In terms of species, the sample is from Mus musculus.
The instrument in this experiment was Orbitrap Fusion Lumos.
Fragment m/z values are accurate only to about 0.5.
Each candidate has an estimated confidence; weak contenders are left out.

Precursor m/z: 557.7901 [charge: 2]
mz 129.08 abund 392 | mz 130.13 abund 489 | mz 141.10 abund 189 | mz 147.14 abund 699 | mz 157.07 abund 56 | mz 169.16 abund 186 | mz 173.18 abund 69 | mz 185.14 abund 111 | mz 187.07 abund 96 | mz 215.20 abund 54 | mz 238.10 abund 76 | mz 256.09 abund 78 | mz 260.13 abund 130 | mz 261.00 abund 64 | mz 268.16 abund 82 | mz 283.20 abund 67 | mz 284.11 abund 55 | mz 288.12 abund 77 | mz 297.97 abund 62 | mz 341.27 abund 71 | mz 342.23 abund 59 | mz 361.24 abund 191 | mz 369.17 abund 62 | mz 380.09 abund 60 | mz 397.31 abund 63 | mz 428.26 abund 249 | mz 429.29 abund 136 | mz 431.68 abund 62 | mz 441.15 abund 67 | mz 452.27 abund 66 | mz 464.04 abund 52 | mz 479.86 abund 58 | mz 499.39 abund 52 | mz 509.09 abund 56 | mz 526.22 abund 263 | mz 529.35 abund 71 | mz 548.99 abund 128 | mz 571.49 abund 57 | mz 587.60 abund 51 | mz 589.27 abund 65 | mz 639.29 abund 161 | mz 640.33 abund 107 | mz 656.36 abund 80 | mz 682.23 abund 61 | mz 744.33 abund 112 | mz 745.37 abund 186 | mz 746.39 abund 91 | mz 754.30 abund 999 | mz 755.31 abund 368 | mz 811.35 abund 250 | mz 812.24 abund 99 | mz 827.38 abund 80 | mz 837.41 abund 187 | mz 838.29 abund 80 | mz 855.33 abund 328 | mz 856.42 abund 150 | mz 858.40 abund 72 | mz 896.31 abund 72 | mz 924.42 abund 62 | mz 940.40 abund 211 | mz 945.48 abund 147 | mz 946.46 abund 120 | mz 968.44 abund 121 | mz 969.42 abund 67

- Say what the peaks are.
  147.14 is y1 +K | 260.13 is y2 +L | 361.24 is y3 +T | 589.27 is y5 +ID | 268.16 is b2 +[-17.0265]-QR | 397.31 is b3 +E | 526.22 is b4 +E | 639.29 is b5 +I | 754.30 is b6 +D | 855.33 is b7 +T | 428.26 is b7^2 | 968.44 is b8 +L | 129.08 is y1-H2O | 380.09 is b3-NH3 | 509.09 is b4-NH3 | 837.41 is b7-H2O | 369.17 is a3 | 827.38 is a7 | 548.99 is parent-H2O^2 | 755.31 is b6 iso1 | 856.42 is b7 iso1 | 969.42 is b8 iso1

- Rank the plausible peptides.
  [-17.0265]-QREEIDTLK
Match confidence: firm, 99%
Alternative assignments: nothing close

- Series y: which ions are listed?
  y1, y2, y3 and y5.

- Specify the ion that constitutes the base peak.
  Peak m/z 754.30 -> b6: the first 6 residues (QREEID), charge 1+.